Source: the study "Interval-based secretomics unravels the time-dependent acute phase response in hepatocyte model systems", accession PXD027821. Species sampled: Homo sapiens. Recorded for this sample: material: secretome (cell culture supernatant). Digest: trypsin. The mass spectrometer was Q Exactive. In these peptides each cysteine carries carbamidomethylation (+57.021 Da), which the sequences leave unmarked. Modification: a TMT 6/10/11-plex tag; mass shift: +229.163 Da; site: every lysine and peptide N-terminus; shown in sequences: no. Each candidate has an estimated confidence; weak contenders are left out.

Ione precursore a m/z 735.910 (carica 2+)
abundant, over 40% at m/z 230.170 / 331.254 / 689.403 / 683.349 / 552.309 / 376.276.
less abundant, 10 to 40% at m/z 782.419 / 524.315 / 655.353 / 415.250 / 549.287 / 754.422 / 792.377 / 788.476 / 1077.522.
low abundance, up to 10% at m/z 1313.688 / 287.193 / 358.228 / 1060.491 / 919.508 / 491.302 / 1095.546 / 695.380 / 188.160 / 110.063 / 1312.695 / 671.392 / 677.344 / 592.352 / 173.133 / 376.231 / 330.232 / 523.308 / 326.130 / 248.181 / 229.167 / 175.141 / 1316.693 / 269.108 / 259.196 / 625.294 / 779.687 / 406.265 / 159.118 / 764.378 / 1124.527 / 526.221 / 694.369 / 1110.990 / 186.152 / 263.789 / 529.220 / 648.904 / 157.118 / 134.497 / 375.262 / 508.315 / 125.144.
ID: GAGHMVPTDK
Estimated probability: 0.99
Chemical formula: C58[13C]8H109N15[15N]2O18S | Calculated monoisotopic mass: 1469.8066 Da | Matched intensity: 70% | Bonds covered: 9 of 9 | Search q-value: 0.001 | Taxon: Homo sapiens | Stretches of unproven order: none
Identified fragments: 230.170 (whole tag), 259.196 (a1), 269.108 (internal HM), 287.193 (b1), 326.130 (internal GHM), 330.232 (a2), 358.228 (b2), 376.276 (y1), 415.250 (b3), 491.302 (y2), 524.315 (a4), 552.309 (b4), 592.352 (y3), 655.353 (a5), 671.392 (y4-H2O), 683.349 (b5), 689.403 (y4), 754.422 (a6), 782.419 (b6), 788.476 (y5), 919.508 (y6), 1095.546 (b9)